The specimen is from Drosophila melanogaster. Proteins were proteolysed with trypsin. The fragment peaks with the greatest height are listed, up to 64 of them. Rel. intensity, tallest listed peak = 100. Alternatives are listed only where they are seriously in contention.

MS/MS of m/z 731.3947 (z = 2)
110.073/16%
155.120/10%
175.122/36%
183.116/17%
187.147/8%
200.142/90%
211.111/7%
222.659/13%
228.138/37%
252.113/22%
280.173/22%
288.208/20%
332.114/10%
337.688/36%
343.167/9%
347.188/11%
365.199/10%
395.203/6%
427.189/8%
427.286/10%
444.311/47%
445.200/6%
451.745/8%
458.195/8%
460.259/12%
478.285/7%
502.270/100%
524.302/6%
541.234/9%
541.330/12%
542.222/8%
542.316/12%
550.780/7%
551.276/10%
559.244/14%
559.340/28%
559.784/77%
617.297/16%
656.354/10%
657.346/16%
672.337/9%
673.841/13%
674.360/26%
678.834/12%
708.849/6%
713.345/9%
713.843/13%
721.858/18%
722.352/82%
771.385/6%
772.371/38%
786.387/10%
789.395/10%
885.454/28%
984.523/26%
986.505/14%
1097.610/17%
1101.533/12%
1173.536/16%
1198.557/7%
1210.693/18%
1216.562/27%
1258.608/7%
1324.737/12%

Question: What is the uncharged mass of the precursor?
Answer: (m/z − 1.00728) × 2 = 1460.775 Da.

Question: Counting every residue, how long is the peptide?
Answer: Number of residues: 13.

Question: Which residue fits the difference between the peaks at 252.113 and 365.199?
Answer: Gap: 113.086 | Match: leucine or isoleucine (L/I) | Residue mass: 113.084

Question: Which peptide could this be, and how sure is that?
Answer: HNLIVVNPDTSPR
ID confidence: 0.99
Close rivals: -

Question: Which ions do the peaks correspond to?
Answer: 110.07 (H immonium), 175.12 (y1), 252.11 (b2), 347.19 (b3-H2O), 365.20 (b3), 460.26 (y4), 478.29 (b4), 559.34 (b5-H2O), 672.34 (y6), 786.39 (y7), 885.45 (y8), 984.52 (y9), 1097.61 (y10), 1210.69 (y11), 1324.74 (y12)

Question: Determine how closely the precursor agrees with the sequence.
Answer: We calculate m/z 731.3941, so the error is +0.9 ppm.

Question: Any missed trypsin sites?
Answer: No missed cleavages.